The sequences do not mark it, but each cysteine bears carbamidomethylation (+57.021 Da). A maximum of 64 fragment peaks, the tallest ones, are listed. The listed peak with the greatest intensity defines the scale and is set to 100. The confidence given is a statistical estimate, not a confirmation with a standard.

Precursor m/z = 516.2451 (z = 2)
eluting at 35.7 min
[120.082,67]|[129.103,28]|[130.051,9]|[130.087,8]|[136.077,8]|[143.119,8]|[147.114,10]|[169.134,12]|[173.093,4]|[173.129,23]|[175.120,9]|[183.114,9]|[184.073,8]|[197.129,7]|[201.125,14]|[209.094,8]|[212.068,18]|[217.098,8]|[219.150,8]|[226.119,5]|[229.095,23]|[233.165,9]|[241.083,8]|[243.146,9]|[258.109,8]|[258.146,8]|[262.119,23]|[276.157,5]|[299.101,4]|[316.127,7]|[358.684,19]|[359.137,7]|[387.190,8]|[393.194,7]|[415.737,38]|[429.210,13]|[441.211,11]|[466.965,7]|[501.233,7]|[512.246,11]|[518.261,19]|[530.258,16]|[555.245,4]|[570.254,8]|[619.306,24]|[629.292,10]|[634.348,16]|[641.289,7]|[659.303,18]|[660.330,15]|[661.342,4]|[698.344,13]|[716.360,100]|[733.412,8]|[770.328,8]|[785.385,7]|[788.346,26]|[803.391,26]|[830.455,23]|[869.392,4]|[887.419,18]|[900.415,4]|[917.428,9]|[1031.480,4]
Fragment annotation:
mz,ion
147.11,y1 +K
276.16,y2 +E
518.26,y4 +NQ
619.31,y5 +T
716.36,y6 +P
358.68,y6(2+)
803.39,y7 +S
917.43,y8 +N
229.10,b2 +NN
316.13,b3 +S
129.10,y1-18
130.09,y1-17
258.15,y2-18
387.19,y3-17
501.23,y4-17
698.34,y6-18
785.39,y7-18
393.19,y7-18(2+)
900.42,y8-17
212.07,b2-17
299.10,b3-17
1031.48,prec
441.21,internal PTNQ
570.25,internal PTNQE
Peptide call: NNSPTNQEK
Conf.: almost certain, 99%
Molecular formula: C40H66N14O18
Error: +7.5 ppm
Share of listed intensity explained: 42%
Cleavages seen: 7 of 8
From protein: Probable methyltransferase-like protein 25 (METTL25, Q8N6Q8)
Precursor neutral mass: 1030.476 Da
Residues the ladder does not order: N6-Q7

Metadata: The sample derives from Homo sapiens. The technique used to fragment the peptides was HCD.